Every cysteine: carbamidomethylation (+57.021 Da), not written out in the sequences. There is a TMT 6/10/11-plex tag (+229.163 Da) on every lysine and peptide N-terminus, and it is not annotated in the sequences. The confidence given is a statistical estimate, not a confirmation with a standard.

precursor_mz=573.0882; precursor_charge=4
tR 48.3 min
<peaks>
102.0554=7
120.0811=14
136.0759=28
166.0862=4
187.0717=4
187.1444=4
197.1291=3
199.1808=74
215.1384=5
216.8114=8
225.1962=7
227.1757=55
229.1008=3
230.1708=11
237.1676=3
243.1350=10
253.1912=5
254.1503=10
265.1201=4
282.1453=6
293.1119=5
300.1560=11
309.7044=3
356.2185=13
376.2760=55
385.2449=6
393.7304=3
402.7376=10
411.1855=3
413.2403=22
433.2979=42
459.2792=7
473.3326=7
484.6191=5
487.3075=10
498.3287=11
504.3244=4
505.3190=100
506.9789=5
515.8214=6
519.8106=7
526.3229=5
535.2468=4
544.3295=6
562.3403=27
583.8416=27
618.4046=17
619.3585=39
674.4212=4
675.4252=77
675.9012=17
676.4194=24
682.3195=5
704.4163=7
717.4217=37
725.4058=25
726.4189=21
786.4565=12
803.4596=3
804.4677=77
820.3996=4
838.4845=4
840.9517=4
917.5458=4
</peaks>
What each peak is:
mz,ion
102.0554,E immonium
136.0759,Y immonium
230.1708,intact tag
376.2760,y1
433.2979,y2
519.8106,b7^2+
544.3295,y3-18
562.3403,y3
583.8416,b8^2+
619.3585,b9^2+
675.9012,b10^2+
717.4217,b11-18^2+
725.4058,y4
726.4189,b11^2+
838.4845,y5
Ranking:
#1 LRPEEALQALTIYEGK - 99%
Formula: C98[13C]8H175N23[15N]2O30
Mass error: +4.0 ppm
Explained intensity: 34%
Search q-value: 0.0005
Observed mass: 2288.324 Da
Residues the ladder does not order: L1-L7

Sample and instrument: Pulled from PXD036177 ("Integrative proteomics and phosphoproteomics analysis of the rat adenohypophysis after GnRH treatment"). The sample under study is from Rattus norvegicus. The sample: material: adenohypophysis; multiplexed conditions: negative control and GnRH (gonadorelin) treated. Protease for the digest: trypsin. Which instrument and fragmentation? Q Exactive HF and HCD.